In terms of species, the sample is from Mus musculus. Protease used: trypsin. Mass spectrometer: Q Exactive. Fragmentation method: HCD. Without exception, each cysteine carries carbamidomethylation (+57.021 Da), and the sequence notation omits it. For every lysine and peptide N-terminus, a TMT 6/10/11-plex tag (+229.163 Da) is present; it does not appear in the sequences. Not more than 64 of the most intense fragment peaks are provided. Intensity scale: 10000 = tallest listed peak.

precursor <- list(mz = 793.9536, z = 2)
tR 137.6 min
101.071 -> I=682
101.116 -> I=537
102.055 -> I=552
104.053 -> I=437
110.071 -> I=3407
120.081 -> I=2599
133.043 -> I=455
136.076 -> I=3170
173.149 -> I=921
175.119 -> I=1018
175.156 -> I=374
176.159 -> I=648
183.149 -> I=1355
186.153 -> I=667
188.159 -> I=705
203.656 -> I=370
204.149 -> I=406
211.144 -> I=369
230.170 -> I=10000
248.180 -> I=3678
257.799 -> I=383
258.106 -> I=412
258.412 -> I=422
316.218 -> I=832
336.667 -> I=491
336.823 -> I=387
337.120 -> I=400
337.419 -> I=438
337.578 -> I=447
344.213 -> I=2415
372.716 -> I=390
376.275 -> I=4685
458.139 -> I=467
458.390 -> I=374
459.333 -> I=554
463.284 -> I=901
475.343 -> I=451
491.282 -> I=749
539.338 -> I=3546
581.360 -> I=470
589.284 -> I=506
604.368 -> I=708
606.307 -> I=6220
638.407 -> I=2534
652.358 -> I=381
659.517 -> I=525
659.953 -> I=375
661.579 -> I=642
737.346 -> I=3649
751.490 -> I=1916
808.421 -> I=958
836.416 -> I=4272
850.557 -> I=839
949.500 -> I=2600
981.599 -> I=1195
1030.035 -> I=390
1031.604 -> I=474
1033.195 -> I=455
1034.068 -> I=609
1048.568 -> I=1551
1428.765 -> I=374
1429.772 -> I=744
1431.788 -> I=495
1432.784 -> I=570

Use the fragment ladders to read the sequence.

From precursor m/z 793.9536 and charge 2+, the neutral mass comes to 1585.893 Da.

In the y series, reading runs from the C-terminus and begins at water plus a proton (19.018):
y1 376.275: +357.257 = K(+229.16)
y2 539.338: +163.063 = Y
y3 638.407: +99.069 = V
y4 751.490: +113.083 = L/I
y5 850.557: +99.067 = V
y6 981.599: +131.042 = M
Last y ion to MH+: 605.30 = unidentified residues

The b ladder begins at 1.007 (a proton) and is read from the N-terminus:
b1 344.213: +343.206 = N with the terminal +229.16
b2 491.282: +147.069 = F
b3 606.307: +115.025 = D
b4 737.346: +131.039 = M
b5 836.416: +99.070 = V
b6 949.500: +113.084 = L/I
b7 1048.568: +99.068 = V
Subtracting water and the last b ion from MH+: 520.32 = possibly K(+229.16) + Y (order not shown)

We match the spectrum to NFDMVIVYK, calculated mass 1585.894 Da. The ladders do not distinguish L from I.

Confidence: 99%
Fragment annotation: 104.053 is imm. M; 120.081 is imm. F; 136.076 is imm. Y; 230.170 is tag ion; 316.218 is a1; 344.213 is b1; 376.275 is y1; 463.284 is a2; 491.282 is b2; 539.338 is y2; 589.284 is b3-NH3; 606.307 is b3; 638.407 is y3; 737.346 is b4; 751.490 is y4; 808.421 is a5; 836.416 is b5; 850.557 is y5; 949.500 is b6; 981.599 is y6; 1048.568 is b7